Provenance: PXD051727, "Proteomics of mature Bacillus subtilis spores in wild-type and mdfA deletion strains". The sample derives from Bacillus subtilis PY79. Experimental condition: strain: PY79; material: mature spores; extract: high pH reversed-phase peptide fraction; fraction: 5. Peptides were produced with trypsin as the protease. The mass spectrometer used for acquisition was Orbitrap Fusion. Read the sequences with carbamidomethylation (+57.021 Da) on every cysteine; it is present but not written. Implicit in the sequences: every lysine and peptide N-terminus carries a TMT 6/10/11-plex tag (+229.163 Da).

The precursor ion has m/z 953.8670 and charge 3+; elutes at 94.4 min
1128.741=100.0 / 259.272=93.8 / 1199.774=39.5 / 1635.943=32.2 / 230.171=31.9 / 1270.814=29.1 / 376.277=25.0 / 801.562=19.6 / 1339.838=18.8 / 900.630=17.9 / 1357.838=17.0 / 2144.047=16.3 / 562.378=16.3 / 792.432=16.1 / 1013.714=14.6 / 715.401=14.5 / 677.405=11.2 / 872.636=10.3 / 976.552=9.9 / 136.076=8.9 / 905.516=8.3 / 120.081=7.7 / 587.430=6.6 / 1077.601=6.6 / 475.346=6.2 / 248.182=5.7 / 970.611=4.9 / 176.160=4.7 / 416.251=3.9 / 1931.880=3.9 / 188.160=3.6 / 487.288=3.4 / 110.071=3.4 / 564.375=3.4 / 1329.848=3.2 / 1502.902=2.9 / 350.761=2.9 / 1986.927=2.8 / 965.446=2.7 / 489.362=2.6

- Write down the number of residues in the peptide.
  Residues: 20.

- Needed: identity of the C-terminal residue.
  Lysine, written K.

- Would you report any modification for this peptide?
  Modifications to report: none.

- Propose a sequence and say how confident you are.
  KLTVLDAASYDFTAIDDSVK
Posterior probability: 99%

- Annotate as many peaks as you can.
  120.081 = imm F, 136.076 = imm Y, 230.171 = whole tag, 350.761 = b2++, 376.277 = y1, 475.346 = y2, 562.378 = y3, 587.430 = b1, 677.405 = y4, 792.432 = y5, 801.562 = b3, 872.636 = a4, 900.630 = b4, 905.516 = y6, 976.552 = y7, 1013.714 = b5, 1077.601 = y8, 1128.741 = b6, 1199.774 = b7, 1270.814 = b8, 1329.848 = a9, 1339.838 = b9-H2O, 1357.838 = b9, 1502.902 = b10-H2O, 1635.943 = b11

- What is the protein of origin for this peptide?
  Fructosamine deglycase FrlB (frlB, O32157), residues 271 to 290.

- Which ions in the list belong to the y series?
  y1, y2, y3, y4, y5, y6, y7 and y8.

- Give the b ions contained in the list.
  b1, b2, b3, b4, b5, b6, b7, b8, b9 and b11.